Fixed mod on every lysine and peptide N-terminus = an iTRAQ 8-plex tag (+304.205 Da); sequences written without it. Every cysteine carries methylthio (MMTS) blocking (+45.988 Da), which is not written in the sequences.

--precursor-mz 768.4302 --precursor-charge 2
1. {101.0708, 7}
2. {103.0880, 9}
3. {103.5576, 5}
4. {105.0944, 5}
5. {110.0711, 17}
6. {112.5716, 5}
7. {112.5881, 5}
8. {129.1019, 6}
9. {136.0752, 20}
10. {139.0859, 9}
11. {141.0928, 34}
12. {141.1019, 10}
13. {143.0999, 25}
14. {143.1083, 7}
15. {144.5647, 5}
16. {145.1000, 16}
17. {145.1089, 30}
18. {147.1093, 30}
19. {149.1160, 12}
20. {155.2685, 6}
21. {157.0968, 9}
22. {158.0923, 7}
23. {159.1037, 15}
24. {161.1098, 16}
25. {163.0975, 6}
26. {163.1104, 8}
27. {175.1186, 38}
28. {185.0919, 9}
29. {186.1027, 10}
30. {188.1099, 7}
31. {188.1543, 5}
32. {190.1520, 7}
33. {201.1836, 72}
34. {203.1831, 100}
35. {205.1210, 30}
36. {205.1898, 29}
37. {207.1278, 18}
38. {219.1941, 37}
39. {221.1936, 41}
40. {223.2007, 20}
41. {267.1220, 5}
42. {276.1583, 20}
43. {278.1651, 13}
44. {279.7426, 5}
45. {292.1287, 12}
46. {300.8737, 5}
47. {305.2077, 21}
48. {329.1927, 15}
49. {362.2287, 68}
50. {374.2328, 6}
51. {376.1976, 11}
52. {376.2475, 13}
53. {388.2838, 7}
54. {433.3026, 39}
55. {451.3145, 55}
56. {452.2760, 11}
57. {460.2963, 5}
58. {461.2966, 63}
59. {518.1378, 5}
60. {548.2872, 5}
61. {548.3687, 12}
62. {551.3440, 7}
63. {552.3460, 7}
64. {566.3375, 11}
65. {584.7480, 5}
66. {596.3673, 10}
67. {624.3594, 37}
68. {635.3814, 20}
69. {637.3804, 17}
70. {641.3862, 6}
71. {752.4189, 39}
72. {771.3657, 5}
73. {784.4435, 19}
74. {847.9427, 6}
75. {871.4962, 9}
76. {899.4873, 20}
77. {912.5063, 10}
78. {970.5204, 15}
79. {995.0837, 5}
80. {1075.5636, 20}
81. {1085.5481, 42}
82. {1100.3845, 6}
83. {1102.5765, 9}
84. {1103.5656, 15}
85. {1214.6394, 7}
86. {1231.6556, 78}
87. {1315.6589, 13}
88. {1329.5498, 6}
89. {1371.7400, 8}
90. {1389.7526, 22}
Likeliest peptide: GVYQFADK [0.90]
PTMs: only the fixed ones | Elemental formula: C57[13C]14H110N16[15N]2O19 | Calculated monoisotopic mass: 1534.8605 Da | Precursor error: -9.5 ppm | Intensity explained: 32% | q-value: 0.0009 | Order not fixed by the main ion series: none
Annotation:
ion	m/z
Imm-Q	101.0708
Imm-Y	136.0752
cleaved tag	305.2077
b1	362.2287
a2	433.3026
y1	451.3145
b2	461.2966
y2	566.3375
a3	596.3673
b3	624.3594
y3	637.3804
b4	752.4189
y4	784.4435
a5	871.4962
b5	899.4873
y5	912.5063
b6	970.5204
y6	1075.5636
b7	1085.5481

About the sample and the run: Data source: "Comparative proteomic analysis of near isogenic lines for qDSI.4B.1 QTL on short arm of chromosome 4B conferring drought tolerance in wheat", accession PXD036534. Taxonomy: Triticum aestivum. Conditions of this sample: strain: near-isogenic line pair qDSI.4B.1-8; material: flag leaf; time: 7 days after anthesis; fraction: 8. The sample was digested using trypsin. Instrument for these spectra: Q Exactive HF.